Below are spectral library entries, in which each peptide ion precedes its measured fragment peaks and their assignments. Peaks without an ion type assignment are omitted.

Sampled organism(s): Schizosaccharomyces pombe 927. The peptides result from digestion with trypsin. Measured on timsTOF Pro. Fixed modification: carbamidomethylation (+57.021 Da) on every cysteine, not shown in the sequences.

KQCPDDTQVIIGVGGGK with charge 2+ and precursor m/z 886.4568
pic 318.177 intensité 48 (y4);
pic 400.164 intensité 11 (b3-NH3);
pic 417.186 intensité 45 (b3);
pic 417.244 intensité 24 (y5);
pic 474.268 intensité 49 (y6);
pic 487.204 intensité 11 (b8++);
pic 536.740 intensité 11 (b9++);
pic 587.352 intensité 29 (y7);
pic 629.272 intensité 18 (b5);
pic 758.385 intensité 25 (y15++);
pic 813.393 intensité 11 (b16++);
pic 1028.628 intensité 33 (y11);
pic 1072.472 intensité 14 (b9);
pic 1771.903 intensité 1000 (parent)
Estimated probability: 99%

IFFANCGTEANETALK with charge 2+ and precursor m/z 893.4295
pic 260.202 intensité 218 (y2);
pic 261.159 intensité 562 (b2);
pic 275.079 intensité 380 (int(NC));
pic 366.180 intensité 205 (int(FFA));
pic 408.224 intensité 661 (b3);
pic 479.263 intensité 1000 (b4);
pic 480.223 intensité 502 (int(FFAN));
pic 493.188 intensité 338 (int(FANC));
pic 561.323 intensité 216 (y5);
pic 576.286 intensité 215 (b5-NH3);
pic 593.315 intensité 322 (b5);
pic 675.365 intensité 734 (y6);
pic 736.322 intensité 297 (b6-NH3);
pic 746.406 intensité 984 (y7);
pic 753.340 intensité 692 (b6);
pic 754.837 intensité 336 (y14-NH3++);
pic 875.450 intensité 798 (y8);
pic 976.501 intensité 285 (y9);
pic 1033.514 intensité 698 (y10);
pic 1193.550 intensité 978 (y11);
pic 1290.584 intensité 494 (y12-NH3);
pic 1378.633 intensité 330 (y13);
pic 1525.690 intensité 778 (y14)
Estimated probability: 99%